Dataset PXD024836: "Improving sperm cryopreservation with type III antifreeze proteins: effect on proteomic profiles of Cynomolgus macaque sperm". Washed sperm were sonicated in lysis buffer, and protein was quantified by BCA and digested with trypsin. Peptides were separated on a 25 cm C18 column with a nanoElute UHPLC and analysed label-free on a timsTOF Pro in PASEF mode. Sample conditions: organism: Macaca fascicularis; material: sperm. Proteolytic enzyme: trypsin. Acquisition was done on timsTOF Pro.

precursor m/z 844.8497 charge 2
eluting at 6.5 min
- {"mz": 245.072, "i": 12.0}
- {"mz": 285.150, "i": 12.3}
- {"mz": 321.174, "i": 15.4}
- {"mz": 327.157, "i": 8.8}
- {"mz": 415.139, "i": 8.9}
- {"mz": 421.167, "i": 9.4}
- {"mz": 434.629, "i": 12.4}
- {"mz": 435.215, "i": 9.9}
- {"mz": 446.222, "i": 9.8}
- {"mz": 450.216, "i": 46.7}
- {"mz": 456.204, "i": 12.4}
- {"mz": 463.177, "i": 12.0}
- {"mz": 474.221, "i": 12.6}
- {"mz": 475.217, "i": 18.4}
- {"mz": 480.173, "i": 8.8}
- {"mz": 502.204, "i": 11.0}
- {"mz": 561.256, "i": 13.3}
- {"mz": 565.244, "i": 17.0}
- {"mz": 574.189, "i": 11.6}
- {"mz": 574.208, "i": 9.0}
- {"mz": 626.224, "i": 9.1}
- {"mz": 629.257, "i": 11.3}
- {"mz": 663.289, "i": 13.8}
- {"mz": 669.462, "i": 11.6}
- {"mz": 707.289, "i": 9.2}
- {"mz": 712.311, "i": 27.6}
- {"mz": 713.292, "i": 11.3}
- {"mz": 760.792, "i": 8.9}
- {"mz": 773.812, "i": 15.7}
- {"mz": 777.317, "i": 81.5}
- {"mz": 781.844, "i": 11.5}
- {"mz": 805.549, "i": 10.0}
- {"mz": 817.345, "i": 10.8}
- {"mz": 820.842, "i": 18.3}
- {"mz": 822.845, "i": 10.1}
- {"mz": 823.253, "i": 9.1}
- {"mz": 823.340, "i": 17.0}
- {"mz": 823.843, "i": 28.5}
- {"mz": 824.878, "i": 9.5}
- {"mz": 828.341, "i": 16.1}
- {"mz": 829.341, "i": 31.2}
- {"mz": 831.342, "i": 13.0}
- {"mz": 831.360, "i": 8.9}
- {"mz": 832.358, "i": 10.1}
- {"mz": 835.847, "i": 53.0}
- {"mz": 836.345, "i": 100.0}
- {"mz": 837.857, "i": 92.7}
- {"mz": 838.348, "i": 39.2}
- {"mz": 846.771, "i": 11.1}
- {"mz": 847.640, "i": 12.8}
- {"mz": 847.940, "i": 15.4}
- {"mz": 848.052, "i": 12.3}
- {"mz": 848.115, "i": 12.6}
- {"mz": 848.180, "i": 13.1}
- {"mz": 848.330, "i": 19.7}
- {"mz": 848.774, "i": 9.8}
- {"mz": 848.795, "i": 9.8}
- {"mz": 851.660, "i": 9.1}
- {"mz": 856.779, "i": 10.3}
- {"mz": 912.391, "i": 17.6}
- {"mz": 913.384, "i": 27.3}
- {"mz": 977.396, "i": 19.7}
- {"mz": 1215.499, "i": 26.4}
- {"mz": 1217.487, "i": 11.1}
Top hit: KDTESTDAEFDESSK
Certainty: firm
Modified residues: none | Monoisotopic mass: 1687.7061 Da | Matched intensity: 41% | Neutral mass: 1687.685 Da
Peak annotations:
321.174 y3
446.222 a4
450.216 y4
456.204 b4-H2O
463.177 int. DAEF
474.221 b4
561.256 b5
565.244 y5
712.311 y6
777.317 b7
823.340 y7-H2O
831.342 b8-NH3
835.847 precursor-H2O++
836.345 precursor-NH3++
912.391 y8
977.396 b9
1215.499 y11